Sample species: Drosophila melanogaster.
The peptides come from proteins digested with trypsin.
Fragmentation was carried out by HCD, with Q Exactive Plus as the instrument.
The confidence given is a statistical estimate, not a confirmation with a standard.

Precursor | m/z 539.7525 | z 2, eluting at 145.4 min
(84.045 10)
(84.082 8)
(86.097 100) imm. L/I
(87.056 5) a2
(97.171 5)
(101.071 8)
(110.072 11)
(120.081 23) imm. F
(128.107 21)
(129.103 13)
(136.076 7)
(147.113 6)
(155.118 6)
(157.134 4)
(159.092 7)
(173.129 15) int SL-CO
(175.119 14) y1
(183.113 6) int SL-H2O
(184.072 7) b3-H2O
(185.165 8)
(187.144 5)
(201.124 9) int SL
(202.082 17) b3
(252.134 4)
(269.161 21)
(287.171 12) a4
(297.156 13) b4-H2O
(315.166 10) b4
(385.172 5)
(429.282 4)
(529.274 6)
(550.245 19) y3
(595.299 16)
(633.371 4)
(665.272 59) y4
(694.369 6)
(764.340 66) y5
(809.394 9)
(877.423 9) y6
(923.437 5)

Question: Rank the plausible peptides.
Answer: GGSLVDC[+125.0477]FR, 99%

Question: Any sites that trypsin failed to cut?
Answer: No missed cleavages.